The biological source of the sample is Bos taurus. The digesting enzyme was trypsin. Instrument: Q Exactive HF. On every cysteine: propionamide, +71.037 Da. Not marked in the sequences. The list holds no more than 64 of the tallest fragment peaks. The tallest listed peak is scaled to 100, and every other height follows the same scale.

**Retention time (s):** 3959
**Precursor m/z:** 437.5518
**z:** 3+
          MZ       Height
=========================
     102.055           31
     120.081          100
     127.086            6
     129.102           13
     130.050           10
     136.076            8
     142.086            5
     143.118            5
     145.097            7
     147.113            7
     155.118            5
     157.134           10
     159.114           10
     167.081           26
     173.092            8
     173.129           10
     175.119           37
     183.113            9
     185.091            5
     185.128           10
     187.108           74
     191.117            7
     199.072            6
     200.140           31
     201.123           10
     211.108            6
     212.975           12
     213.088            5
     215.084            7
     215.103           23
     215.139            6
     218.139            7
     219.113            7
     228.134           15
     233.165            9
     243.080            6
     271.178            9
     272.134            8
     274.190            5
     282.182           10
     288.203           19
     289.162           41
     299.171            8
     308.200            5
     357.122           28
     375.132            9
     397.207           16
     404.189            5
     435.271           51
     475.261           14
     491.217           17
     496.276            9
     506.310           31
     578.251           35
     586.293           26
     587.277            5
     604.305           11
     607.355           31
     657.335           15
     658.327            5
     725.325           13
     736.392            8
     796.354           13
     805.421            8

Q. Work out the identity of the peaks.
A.
* 120.081 = imm(F)
* 435.271 = y3
* 175.119 = y1
* 506.310 = y4
* 102.055 = a1
* 607.355 = y5
* 357.122 = b3-H2O
* 288.203 = y2
* 271.178 = y2-NH3
* 375.132 = b3
* 805.421 = y7-H2O
* 736.392 = y6
* 218.139 = y3++
* 243.080 = b2-H2O

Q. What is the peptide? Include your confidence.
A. EMNLSETAFIR
Estimated probability: 99%

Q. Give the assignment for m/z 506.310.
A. The peak at m/z 506.310 is assigned to y4, which represents the last 4 residues (AFIR), charge 1+.

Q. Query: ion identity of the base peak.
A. The annotation at m/z 120.081 is imm(F), which stands for the immonium ion of phenylalanine.